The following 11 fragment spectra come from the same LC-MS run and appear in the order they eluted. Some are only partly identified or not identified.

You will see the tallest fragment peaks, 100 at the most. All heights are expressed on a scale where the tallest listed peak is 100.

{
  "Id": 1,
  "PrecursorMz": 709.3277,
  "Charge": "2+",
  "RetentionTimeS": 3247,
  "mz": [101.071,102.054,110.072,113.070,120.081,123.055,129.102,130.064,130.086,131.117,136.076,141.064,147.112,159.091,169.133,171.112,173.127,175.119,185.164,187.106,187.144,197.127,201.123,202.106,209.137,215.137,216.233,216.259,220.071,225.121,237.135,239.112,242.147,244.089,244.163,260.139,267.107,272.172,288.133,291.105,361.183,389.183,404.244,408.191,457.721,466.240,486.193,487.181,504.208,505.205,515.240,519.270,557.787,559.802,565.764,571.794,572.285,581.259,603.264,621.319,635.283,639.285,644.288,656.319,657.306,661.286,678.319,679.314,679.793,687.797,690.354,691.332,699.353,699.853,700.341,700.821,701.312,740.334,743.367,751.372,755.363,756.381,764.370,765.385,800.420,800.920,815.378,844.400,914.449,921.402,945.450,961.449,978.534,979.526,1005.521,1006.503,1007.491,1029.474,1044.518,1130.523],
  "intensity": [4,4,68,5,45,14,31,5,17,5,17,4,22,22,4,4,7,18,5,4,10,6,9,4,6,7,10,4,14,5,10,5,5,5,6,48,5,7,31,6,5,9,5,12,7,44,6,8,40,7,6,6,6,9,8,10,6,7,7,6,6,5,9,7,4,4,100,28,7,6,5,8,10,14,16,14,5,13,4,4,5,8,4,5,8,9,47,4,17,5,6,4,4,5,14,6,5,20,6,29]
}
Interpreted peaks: y1+ +R at 175.119, y4+ +YGA at 466.240, y6+ +PD at 678.319, y7+ +H at 815.378, y7++ at 408.191, y8+ +V at 914.449, y8++ at 457.721, y9+ +D at 1029.474, y9++ at 515.240, y10+ +T at 1130.523, y10++ at 565.764, b1+ +(+26)-N at 141.064, b2+ +F at 288.133, b3+ +T at 389.183, b4+ +D at 504.208, b6+ +VH at 740.334, y6-NH3+ at 661.286, b4-H2O+ at 486.193, b4-NH3+ at 487.181, a1+ at 113.070, a2+ at 260.139, a3+ at 361.183, precursor-NH3++ at 700.821, int VH-CO at 209.137, int VH at 237.135, immonium H at 110.072, immonium F at 120.081, immonium Y at 136.076
Proposed sequence: (+26)-NFTDVHPDYGAR
Confidence: highly likely, 85%
Close rivals: something unlisted (less likely, 15%)
PTMs: an acetaldehyde adduct on the N-terminus | Cleavages seen: 8 of 11 | Order not fixed by the main ion series: P7-D8, Y9-A11

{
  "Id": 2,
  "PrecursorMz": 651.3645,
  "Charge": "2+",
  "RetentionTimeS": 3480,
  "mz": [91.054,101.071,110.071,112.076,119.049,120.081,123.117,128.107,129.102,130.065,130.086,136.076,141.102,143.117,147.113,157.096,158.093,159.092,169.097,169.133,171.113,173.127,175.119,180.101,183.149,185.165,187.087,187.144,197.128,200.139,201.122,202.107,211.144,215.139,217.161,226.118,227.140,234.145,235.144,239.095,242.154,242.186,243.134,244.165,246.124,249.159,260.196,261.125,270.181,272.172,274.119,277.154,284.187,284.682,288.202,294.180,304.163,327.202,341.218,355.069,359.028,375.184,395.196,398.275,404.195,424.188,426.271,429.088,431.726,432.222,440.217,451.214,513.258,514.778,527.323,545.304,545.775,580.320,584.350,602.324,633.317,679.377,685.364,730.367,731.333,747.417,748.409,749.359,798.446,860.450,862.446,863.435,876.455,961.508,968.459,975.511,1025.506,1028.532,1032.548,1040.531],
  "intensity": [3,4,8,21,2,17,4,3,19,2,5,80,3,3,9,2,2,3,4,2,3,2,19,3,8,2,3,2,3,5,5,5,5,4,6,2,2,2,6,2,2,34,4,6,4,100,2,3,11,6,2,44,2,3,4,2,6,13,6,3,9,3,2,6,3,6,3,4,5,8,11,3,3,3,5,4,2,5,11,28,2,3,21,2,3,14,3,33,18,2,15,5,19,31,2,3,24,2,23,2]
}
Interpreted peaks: y1+ +R at 175.119, y2+ +I at 288.202, y5+ +PAA at 527.323, y6+ +G at 584.350, y7+ +Y at 747.417, y8+ +E at 876.455, y10+ +GV at 1032.548, b2+ +K(fo)L at 270.181, b3+ +G at 327.202, b4+ +V at 426.271, y1-NH3+ at 158.093, a1+ at 129.102, a2+ at 242.186, a4+ at 398.275, int GPA at 226.118, immonium Y at 136.076
Proposed sequence: K(fo)LGVEYGPAAIR
Confidence: highly likely, 85%
Close rivals: something unlisted (less likely, 15%)
PTMs: formylation on K1 | Chemical formula: C59H96N16O17 | Cleavages seen: 8 of 11 | Order not fixed by the main ion series: K1-L2, P8-A10

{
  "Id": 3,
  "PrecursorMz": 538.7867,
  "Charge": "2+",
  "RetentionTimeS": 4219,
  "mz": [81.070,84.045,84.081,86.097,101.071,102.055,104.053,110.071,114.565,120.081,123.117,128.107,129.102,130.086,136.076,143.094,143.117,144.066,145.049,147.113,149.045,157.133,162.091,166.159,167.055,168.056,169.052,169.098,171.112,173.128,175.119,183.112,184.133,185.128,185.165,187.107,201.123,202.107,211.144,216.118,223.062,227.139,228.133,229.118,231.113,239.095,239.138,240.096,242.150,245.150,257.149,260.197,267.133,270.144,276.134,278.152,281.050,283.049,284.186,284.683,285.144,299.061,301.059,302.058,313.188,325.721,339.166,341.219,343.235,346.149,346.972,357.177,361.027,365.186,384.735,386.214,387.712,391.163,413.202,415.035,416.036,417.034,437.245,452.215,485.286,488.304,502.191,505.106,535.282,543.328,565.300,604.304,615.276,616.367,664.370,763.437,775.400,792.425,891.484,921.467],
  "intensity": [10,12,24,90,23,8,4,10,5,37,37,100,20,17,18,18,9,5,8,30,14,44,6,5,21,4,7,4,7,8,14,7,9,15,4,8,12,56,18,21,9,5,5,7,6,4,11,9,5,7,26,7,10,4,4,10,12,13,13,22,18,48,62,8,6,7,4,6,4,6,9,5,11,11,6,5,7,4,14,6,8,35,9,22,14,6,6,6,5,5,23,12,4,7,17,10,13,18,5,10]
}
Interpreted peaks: y1+ +K at 147.113, y2+ +M at 278.152, y3+ +S at 365.186, y4+ +S at 452.215, y5+ +L at 565.300, y6+ +V at 664.370, y7+ +Q at 792.425, y8+ +E at 921.467, b2+ +(ac)-LE at 285.144, b3+ +Q at 413.202, y1-H2O+ at 129.102, y1-NH3+ at 130.086, y7-NH3+ at 775.400, y7-H2O++ at 387.712, b2-H2O+ at 267.133, a1+ at 128.107, a2+ at 257.149, int EQV-H2O at 339.166, int QVL at 341.219, int EQV at 357.177, immonium E-H2O at 84.045, immonium K-NH3 at 84.081, immonium L/I at 86.097, immonium Q at 101.071, immonium E at 102.055, immonium M at 104.053
Proposed sequence: (ac)-LEQVLSSMK
Confidence: highly likely, 85%
Close rivals: something unlisted (less likely, 15%)
PTMs: acetylation on the N-terminus | Chemical formula: C46H81N11O16S | Cleavages seen: 8 of 8 | Order not fixed by the main ion series: none

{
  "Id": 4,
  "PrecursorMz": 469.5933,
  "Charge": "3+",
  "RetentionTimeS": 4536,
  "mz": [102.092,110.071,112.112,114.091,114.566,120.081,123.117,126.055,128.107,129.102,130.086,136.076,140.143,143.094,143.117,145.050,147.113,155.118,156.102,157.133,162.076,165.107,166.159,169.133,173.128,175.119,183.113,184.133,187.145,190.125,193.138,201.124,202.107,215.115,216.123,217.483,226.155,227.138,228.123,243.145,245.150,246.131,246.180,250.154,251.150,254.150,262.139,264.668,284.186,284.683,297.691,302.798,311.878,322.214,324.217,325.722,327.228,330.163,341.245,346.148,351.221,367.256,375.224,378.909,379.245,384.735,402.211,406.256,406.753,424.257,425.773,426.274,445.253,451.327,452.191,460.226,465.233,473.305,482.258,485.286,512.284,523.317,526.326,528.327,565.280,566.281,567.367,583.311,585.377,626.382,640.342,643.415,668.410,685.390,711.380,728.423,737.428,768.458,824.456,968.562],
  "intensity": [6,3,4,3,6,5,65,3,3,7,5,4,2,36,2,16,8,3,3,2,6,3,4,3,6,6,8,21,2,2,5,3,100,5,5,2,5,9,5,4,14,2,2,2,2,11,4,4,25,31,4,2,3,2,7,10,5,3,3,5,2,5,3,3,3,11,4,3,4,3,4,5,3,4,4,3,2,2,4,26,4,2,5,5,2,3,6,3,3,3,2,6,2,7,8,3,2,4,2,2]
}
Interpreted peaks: y1+ +K at 147.113, y2+ +D at 262.139, y3+ +L at 375.224, y4+ +H at 512.284, y5+ +Q at 640.342, y6+ +A at 711.380, y7+ +L at 824.456, b2+ +(+26)-LN at 254.150, b4+ +LD at 482.258, b5+ +T at 583.311, y1-H2O+ at 129.102, y1-NH3+ at 130.086, b4-NH3+ at 465.233, b5-NH3+ at 566.281, a1+ at 112.112, a2+ at 226.155, immonium H at 110.071
Proposed sequence: (+26)-LNLDTLAQHLDK
Confidence: about even, 40%
Close rivals: something unlisted (about even, 60%)

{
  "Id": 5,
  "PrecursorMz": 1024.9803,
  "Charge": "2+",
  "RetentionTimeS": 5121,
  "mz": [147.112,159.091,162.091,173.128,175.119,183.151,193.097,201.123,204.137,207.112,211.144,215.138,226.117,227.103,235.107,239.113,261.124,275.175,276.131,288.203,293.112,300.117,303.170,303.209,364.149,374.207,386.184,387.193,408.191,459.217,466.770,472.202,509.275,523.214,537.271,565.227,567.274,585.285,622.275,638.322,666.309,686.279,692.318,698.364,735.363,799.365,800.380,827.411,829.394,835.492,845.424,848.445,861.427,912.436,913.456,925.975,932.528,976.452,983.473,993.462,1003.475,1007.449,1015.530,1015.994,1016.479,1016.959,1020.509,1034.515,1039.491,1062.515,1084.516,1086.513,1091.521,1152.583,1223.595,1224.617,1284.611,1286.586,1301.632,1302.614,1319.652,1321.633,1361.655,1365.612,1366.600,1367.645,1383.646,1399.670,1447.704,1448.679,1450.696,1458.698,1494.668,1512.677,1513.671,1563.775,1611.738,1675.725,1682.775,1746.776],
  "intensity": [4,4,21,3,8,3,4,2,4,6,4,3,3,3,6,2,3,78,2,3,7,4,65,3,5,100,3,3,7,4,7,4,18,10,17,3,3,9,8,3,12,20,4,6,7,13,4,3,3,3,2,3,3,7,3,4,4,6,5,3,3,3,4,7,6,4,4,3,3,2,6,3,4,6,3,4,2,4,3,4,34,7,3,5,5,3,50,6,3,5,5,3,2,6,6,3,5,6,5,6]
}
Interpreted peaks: y1+ +K at 147.112, y3+ +NM(ox) at 408.191, y4+ +D at 523.214, y5+ +Y at 686.279, y6+ +L at 799.365, y7+ +L at 912.436, y8+ +A at 983.473, y9+ +T at 1084.516, y11+ +SD at 1286.586, y12+ +P at 1383.646, y12++ at 692.318, y13+ +E at 1512.677, y14+ +Y at 1675.725, y15+ +A at 1746.776, b2+ +(+26)-LY at 303.170, b3+ +A at 374.207, b4+ +Y at 537.271, b5+ +E at 666.309, y4-CH4SO+ at 459.217, y5-CH4SO+ at 622.275, y6-CH4SO+ at 735.363, y7-CH4SO+ at 848.445, y12-H2O+ at 1365.612, y12-NH3+ at 1366.600, y13-CH4SO+ at 1448.679, y13-H2O+ at 1494.668, y14-CH4SO+ at 1611.738, y15-CH4SO+ at 1682.775, a2+ at 275.175, a4+ at 509.275, precursor-H2O++ at 1015.994, precursor-NH3++ at 1016.479, int YA-CO at 207.112, int EP at 227.103, int YA at 235.107, int YE at 293.112, int PSD at 300.117, int AYE at 364.149, int PSDTA at 472.202, int PSDTAL at 585.285, y13+ 13C at 1513.671
Proposed sequence: (+26)-LYAYEPSDTALLYDNM(ox)K
Confidence: highly likely, 90%
PTMs: an acetaldehyde adduct on the N-terminus and oxidation on M16 | Cleavages seen: 13 of 16 | Order not fixed by the main ion series: L1-Y2, S7-D8, N15-M16

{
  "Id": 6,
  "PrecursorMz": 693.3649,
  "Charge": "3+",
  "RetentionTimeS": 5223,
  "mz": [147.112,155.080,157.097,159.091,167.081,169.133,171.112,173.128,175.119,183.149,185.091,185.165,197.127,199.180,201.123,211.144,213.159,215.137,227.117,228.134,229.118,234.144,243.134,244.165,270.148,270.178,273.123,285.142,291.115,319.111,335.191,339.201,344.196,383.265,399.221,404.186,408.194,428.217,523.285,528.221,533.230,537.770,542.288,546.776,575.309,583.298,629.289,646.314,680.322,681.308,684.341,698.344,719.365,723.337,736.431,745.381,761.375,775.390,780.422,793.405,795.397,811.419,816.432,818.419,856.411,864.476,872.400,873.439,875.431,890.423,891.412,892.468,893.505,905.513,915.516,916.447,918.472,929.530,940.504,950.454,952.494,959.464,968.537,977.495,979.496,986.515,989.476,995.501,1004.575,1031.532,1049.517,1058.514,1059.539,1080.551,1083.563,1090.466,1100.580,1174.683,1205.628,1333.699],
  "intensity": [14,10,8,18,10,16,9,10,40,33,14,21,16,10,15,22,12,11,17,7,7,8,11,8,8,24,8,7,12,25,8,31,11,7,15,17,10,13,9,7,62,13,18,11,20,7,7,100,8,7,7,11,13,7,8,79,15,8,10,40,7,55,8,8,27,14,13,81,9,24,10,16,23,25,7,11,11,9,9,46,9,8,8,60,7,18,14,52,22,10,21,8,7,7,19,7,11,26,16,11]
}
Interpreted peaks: y1+ +R at 175.119, y3+ +ND at 404.186, y4+ +E at 533.230, y5+ +I at 646.314, y6+ +V at 745.381, y7+ +Q at 873.439, y8+ +I at 986.515, y9+ +P at 1083.563, y9++ at 542.288, b1+ +(ac)-K at 171.112, b3+ +LD at 399.221, b6+ +PDS at 698.344, b7+ +I at 811.419, b9+ +PS at 995.501, b10++ +P at 546.776, b11+ +I at 1205.628, b12+ +Q at 1333.699, b17++ at 952.494, y2-NH3+ at 273.123, y5-NH3+ at 629.289, y7-NH3+ at 856.411, y7-H2O++ at 428.217, b6-H2O+ at 680.322, b6-NH3+ at 681.308, b7-H2O+ at 793.405, b9-H2O+ at 977.495, b10-H2O++ at 537.770, int PS-CO at 157.097, int PS-H2O at 167.081, int SI-CO at 173.128, int IP-CO at 183.149, int PS at 185.091, int VI-CO at 185.165, int SI at 201.123, int IP at 211.144, int VI at 213.159, int IE-CO at 215.137, int QV at 228.134, int LD at 229.118, int IE at 243.134, int PIQ at 339.201, int PSPIQ at 523.285
Proposed sequence: (ac)-KLDPDSIPSPIQVIENDR
Confidence: more likely than not, 80%
Close rivals: something unlisted (less likely, 20%)

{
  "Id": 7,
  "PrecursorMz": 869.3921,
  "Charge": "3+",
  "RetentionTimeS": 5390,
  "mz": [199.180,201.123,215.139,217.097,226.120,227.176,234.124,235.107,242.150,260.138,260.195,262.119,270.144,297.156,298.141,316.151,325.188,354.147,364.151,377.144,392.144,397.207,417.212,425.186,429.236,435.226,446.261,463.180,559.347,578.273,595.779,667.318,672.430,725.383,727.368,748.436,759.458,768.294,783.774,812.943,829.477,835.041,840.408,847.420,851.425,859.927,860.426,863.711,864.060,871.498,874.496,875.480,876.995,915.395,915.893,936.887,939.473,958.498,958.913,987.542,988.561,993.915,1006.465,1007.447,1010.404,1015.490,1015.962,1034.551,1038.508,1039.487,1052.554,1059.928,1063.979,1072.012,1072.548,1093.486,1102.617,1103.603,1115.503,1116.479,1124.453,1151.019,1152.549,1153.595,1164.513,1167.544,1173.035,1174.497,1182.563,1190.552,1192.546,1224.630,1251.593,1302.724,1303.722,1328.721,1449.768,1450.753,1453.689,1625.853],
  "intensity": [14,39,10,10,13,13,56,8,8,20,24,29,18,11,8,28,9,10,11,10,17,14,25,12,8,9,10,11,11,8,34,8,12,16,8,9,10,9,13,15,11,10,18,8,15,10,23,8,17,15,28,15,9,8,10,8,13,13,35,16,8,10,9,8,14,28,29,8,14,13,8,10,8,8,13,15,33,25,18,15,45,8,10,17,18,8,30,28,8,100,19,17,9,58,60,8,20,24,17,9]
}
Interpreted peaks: y2+ +LK at 260.195, y8+ at 829.477, y16++ at 915.395, y17++ +S at 958.913, y19++ +LI at 1072.012, y20++ +S at 1115.503, y21++ +D at 1173.035, b2+ +NF at 262.119, b3+ +D at 377.144, y18-H2O++ at 1006.465, y21-NH3++ at 1164.513, a2+ at 234.124, precursor-NH3+++ at 863.711, y16++ 13C at 915.893
Proposed sequence: NFDSLISSNC(cam)TEELENAGVEVLK plus a calcium ion in place of two protons (+37.947 Da), site not determined
Confidence: less likely, 30%
Close rivals: something unlisted (more likely than not, 70%)

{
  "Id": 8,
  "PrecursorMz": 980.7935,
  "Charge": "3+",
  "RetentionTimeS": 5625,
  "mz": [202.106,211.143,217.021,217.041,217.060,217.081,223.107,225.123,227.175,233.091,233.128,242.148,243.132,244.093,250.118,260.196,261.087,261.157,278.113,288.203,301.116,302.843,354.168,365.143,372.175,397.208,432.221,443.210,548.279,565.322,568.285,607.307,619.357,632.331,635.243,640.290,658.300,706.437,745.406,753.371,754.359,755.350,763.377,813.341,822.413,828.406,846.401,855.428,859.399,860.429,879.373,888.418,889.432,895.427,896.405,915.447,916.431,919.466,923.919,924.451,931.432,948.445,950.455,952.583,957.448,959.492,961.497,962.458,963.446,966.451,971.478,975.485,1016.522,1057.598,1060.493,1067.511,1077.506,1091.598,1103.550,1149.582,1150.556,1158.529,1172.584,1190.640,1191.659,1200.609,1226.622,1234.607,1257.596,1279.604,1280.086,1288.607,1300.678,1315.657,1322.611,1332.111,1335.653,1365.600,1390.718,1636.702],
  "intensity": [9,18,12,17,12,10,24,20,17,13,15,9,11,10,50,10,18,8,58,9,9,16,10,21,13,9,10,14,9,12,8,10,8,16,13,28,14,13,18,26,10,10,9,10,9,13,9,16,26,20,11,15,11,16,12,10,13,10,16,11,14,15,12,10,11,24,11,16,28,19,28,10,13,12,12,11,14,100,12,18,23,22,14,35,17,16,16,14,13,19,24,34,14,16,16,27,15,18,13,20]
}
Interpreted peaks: y2+ +NK at 261.157, y4+ +GN at 432.221, y6+ +TV at 632.331, y7+ +L at 745.406, y8+ +D at 860.429, y9+ +V at 959.492, y12+ +DQI at 1315.657, y15++ +D(k)LK at 855.428, y20++ at 1158.529, y22++ +PY at 1288.607, y23++ +S at 1332.111, y23+++ at 888.418, b2+ +NY at 278.113, b3+ +S at 365.143, b13++ at 813.341, y15-H2O++ at 846.401, y22-H2O++ at 1279.604, y22-NH3++ at 1280.086, b2-NH3+ at 261.087, a2+ at 250.118
Proposed sequence: NYSPYYNTIDDLKDQIVDLTVGNNK with a potassium ion in place of a proton (+37.956 Da) (unlocalised)
Confidence: about even, 40%
Close rivals: something unlisted (about even, 60%)

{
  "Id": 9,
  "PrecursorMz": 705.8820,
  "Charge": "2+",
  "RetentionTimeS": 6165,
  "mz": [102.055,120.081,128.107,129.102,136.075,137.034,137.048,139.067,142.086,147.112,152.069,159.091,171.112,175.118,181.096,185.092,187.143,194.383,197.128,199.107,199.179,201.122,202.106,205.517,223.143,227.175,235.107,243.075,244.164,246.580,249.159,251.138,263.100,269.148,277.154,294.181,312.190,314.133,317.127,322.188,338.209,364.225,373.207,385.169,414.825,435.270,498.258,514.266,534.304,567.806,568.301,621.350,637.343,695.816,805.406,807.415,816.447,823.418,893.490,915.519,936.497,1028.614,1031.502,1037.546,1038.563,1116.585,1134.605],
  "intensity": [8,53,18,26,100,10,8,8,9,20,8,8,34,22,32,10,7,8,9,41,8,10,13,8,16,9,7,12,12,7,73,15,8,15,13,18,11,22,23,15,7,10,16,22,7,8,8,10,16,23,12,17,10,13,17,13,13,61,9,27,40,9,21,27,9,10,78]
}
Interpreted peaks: y1+ +R at 175.118, y2+ +F at 322.188, y3+ +L at 435.270, y4+ +W at 621.350, y5+ +W(ox) at 823.418, y6+ +I at 936.497, y7+ +T at 1037.546, y8+ +P at 1134.605, y8++ at 567.806, b2+ +IY at 277.154, y8-H2O+ at 1116.585, a2+ at 249.159, int PT-CO at 171.112, int PT-H2O at 181.096, int PT at 199.107, int PTI-H2O at 294.181, int PTI at 312.190, int PTIW(ox) at 514.266, immonium F at 120.081, immonium Y at 136.075, immonium W at 159.091
Proposed sequence: IYPTIW(ox)WLFR
Confidence: about even, 50%
Close rivals: IYPTIWW(ox)LFR (less likely, 25%); something unlisted (less likely, 25%)
Positional isomers that this scan does not fully resolve.

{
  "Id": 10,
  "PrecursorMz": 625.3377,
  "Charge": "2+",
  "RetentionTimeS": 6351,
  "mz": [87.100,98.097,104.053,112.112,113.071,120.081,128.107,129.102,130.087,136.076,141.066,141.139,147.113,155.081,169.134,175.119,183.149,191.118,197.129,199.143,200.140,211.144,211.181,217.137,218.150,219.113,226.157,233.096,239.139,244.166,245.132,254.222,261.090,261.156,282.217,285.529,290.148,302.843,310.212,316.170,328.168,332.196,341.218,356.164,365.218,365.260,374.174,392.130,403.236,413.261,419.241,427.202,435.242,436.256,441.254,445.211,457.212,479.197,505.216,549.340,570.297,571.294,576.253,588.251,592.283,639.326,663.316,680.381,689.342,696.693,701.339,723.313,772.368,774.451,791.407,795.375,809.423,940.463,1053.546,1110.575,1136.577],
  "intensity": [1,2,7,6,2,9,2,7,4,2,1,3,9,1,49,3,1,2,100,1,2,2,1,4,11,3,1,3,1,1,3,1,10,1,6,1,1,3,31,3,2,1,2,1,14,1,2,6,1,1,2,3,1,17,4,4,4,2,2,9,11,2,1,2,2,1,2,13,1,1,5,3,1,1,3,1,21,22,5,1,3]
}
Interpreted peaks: y1+ +K at 147.113, y2+ +A at 218.150, y3+ +F at 365.218, y4+ +A at 436.256, y5+ +I at 549.340, y6+ +M at 680.381, y7+ +E at 809.423, y8+ +M at 940.463, y9+ +L at 1053.546, y10+ +G at 1110.575, b2+ +(+26)-LG at 197.129, b3+ +L at 310.212, b4+ +M at 441.254, b5+ +E at 570.297, b6+ +M at 701.339, y1-H2O+ at 129.102, y1-NH3+ at 130.087, y2-H2O+ at 200.140, y7-H2O+ at 791.407, a1+ at 112.112, a2+ at 169.134, a3+ at 282.217, a4+ at 413.261, int AF-CO at 191.118, int LM-CO at 217.137, int AF at 219.113, int ME-CO at 233.096, int LM at 245.132, int ME at 261.090, int AFA at 290.148, int MIA at 316.170, int IAF at 332.196, int LME-H2O at 356.164, int LME at 374.174, int MEM at 392.130, int IAFA at 403.236, int EMIA at 445.211, int LMEM at 505.216, immonium M at 104.053, immonium F at 120.081
Proposed sequence: (+26)-LGLMEMIAFAK
Confidence: highly likely, 90%
PTMs: an acetaldehyde adduct on the N-terminus | Cleavages seen: 10 of 10 | Order not fixed by the main ion series: none

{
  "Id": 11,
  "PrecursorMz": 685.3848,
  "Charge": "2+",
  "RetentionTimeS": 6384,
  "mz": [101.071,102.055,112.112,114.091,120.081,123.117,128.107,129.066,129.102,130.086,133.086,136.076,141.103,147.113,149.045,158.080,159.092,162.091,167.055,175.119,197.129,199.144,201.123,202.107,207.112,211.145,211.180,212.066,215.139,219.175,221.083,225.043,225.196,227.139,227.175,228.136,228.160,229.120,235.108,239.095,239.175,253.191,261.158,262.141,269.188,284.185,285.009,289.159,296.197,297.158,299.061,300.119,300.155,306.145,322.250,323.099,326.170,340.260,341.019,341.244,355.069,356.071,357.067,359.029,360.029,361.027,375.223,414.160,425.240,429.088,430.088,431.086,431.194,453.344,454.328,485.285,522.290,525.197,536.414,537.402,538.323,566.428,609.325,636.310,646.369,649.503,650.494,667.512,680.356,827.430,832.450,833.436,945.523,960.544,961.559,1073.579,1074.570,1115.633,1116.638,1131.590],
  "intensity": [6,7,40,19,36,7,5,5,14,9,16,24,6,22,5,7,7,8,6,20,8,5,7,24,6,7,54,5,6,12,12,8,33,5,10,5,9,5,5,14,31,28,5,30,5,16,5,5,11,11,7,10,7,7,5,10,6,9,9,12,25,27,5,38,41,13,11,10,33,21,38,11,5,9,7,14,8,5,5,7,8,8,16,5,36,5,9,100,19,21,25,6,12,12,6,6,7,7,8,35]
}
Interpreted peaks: y1+ +R at 175.119, y3+ +GG at 289.159, y6+ +PLF at 646.369, y7+ +W at 832.450, y8+ +L at 945.523, y9+ +E at 1074.570, y10+ +G at 1131.590, b2+ +(+26)-VL at 239.175, b3+ +G at 296.197, b4+ +E at 425.240, b5+ +L at 538.323, a2+ at 211.180, int LGE at 300.155, immonium E at 102.055, immonium F at 120.081, immonium W at 159.092
Proposed sequence: (+26)-VLGELWPLFGGR
Confidence: more likely than not, 80%
Close rivals: something unlisted (less likely, 20%)

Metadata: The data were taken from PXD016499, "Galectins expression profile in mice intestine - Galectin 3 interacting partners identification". The sample material stems from Mus musculus. Recorded for this sample: strain: C57BL/6; material: jejunum enterocytes. Digestion was done with trypsin. Fragmentation technique: HCD.